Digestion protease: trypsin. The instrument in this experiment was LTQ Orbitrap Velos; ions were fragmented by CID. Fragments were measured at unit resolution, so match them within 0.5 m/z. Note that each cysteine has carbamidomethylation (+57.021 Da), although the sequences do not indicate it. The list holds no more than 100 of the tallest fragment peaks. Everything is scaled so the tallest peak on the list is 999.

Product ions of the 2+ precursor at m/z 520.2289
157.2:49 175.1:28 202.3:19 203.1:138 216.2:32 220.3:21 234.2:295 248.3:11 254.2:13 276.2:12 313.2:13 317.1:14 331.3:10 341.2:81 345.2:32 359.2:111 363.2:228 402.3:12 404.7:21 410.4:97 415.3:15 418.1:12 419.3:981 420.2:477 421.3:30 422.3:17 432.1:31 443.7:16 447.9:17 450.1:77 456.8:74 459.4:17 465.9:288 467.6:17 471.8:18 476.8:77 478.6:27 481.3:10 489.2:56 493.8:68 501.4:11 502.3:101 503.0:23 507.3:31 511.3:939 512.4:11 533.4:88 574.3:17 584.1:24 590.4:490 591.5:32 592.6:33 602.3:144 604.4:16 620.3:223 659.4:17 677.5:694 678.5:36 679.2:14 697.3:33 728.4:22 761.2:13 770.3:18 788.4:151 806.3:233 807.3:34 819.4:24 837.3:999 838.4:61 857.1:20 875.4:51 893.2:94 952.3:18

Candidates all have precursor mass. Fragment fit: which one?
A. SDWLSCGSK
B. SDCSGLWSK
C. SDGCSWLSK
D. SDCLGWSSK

B fits best.

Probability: 0.99
Matched peaks: 175.1 a2, 203.1 b2, 216.2 y2-H2O, 234.2 y2, 345.2 b3-H2O, 363.2 b3, 410.4 y7-H2O^2, 419.3 y7^2, 432.1 b4-H2O, 450.1 b4, 476.8 y8^2, 489.2 b5-H2O, 507.3 b5, 511.3 parent-H2O^2, 533.4 y4, 590.4 y5, 591.5 y5 13C, 602.3 b6-H2O, 620.3 b6, 677.5 y6, 678.5 y6 13C, 788.4 b7-H2O, 806.3 b7, 807.3 b7 13C, 819.4 y7-H2O, 837.3 y7, 838.4 y7 13C, 875.4 b8-H2O, 893.2 b8